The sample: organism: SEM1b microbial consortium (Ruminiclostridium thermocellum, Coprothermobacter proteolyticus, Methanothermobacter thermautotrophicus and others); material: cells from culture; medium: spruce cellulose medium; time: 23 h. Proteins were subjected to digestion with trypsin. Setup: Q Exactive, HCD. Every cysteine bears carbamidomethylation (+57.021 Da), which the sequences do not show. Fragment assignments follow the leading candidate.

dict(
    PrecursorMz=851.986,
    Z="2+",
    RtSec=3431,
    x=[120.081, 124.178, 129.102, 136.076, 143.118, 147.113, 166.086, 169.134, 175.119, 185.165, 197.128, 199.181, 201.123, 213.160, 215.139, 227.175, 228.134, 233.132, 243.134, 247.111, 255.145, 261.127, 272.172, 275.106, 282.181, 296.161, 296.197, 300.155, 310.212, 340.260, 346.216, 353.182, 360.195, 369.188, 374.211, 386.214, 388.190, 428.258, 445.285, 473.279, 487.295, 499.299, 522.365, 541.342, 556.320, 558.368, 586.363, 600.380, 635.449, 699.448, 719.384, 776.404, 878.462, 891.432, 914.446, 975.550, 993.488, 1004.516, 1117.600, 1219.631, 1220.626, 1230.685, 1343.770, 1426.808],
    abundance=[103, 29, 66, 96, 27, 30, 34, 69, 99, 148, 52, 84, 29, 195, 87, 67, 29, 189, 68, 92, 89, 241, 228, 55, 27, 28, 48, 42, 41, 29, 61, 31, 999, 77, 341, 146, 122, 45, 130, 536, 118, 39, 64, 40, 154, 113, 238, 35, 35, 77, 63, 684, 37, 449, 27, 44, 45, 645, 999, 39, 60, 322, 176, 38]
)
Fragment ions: y1 +R = 175.12; y2 +P = 272.17; y3 +N = 386.21; y4 +I = 499.30; y5 +G = 556.32; y6 +Y = 719.38; y7 +G = 776.40; y8 +D = 891.43; y9 +L = 1004.52; y10 +I = 1117.60; y11 +I = 1230.69; y12 +L = 1343.77; b2 +LV = 213.16; b3 +M[Oxidation] = 360.20; b4 +L = 473.28; b5 +I = 586.36; b6 +I = 699.45; y2-NH3 = 255.15; y3-NH3 = 369.19; y13-CH4SO = 1426.81; b3-CH4SO = 296.20; b5-CH4SO = 522.37; b6-CH4SO = 635.45; a2 = 185.17; a4 = 445.29; a5 = 558.37; int LI-CO = 199.18; int LI = 227.18; int IN = 228.13; int M[Oxidation]L-CO = 233.13; int VM[Oxidation] = 247.11; int M[Oxidation]L = 261.13; int LII = 340.26; int M[Oxidation]LI = 374.21; int M[Oxidation]LII = 487.30; imm Y = 136.08
Shortlist:
1) LVM[Oxidation]LIILDGYGINPR, probability 99%
Modified residues: oxidation on M3; Matched intensity: 85%; Bond coverage: 13 of 14; Residues whose order the peaks leave open: L1-V2